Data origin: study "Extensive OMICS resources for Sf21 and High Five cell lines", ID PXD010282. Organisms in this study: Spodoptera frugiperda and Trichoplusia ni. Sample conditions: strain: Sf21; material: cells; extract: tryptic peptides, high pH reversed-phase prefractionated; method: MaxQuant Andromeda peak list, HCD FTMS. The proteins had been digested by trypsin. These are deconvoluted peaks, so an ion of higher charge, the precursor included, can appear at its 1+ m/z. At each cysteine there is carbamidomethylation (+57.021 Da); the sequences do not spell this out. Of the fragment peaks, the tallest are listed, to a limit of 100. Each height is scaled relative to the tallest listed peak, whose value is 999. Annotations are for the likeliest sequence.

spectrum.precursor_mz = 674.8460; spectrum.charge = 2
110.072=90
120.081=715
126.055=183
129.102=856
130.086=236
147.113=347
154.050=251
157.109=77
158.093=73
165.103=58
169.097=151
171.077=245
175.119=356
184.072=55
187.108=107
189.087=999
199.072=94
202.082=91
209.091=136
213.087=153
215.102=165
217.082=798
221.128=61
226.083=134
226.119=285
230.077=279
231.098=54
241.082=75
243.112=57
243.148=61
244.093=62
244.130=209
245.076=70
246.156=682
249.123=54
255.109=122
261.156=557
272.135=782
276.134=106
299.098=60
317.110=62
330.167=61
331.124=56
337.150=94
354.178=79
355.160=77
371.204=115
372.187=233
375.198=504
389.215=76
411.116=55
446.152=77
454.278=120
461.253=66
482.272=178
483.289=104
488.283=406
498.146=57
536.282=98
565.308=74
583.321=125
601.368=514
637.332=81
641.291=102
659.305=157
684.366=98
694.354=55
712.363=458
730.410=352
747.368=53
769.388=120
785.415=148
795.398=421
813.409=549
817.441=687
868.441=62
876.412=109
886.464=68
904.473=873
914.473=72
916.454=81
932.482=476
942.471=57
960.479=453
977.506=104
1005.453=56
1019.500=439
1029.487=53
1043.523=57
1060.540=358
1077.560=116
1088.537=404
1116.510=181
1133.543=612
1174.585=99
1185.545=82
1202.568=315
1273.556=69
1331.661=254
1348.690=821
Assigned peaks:
120.08  immonium F
129.10  y1-H2O
130.09  y1-NH3
147.11  y1
244.13  y2-NH3
255.11  b2-NH3
261.16  y2
272.14  b2
371.20  y3-H2O
372.19  y3-NH3
389.22  y3
454.28  a4
482.27  b4
536.28  y4
565.31  b5-H2O
583.32  b5
637.33  y5
684.37  a6
694.35  b6-H2O
712.36  b6
785.42  a7
795.40  b7-H2O
813.41  b7
932.48  a8
942.47  b8-H2O
960.48  b8
1060.54  y9-NH3
1077.56  y9
1088.54  b9
1174.59  y10-H2O
1185.55  b10-NH3
1348.69  parent
Rank 1: RDPITETFQNK
Match confidence: almost certain, 99%
Close rivals: -
Modifications: none; Formula: C58H93N17O20; Theoretical neutral mass: 1347.6783 Da; Explained intensity: 42%; Bond coverage: 8 of 10; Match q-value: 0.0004